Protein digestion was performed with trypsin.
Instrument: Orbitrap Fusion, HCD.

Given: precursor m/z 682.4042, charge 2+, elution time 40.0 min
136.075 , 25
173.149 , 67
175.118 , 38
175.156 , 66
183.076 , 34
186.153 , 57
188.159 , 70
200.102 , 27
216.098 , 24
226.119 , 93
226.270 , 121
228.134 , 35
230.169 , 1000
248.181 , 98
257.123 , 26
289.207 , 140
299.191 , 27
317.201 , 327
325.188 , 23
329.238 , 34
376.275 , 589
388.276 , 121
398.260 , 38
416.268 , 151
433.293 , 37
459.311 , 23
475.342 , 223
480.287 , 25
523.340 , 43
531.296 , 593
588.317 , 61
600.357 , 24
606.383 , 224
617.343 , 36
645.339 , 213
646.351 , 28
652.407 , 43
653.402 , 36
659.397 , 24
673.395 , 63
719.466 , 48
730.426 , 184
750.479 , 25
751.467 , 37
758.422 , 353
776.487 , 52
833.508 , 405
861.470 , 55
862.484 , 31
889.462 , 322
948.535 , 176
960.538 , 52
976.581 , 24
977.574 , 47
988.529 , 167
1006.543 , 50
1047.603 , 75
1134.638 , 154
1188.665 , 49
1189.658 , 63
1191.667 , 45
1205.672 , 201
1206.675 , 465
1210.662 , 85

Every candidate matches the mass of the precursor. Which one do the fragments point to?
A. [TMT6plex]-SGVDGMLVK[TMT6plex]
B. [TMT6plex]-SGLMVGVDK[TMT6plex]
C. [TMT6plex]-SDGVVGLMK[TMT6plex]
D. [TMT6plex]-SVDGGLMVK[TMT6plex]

Selected: D, [TMT6plex]-SVDGGLMVK[TMT6plex]. b and y ions matched to peaks: 10 for A, 4 for B, 6 for C and 16 for D.

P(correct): 99%
Fragment matches: 230.169 is whole tag | 531.296 is b3 | 376.275 is y1 | 833.508 is y6 | 758.422 is b6 | 317.201 is b1 | 889.462 is b7 | 606.383 is y3 | 475.342 is y2 | 645.339 is b5 | 730.426 is a6 | 948.535 is y7 | 988.529 is b8 | 416.268 is b2 | 289.207 is a1 | 388.276 is a2 | 1047.603 is y8 | 673.395 is p-H2O²⁺ | 588.317 is b4 | 861.470 is a7 | 776.487 is y5 | 960.538 is a8 | 719.466 is y4 | 398.260 is b2-H2O | 617.343 is a5 | 228.134 is int GGL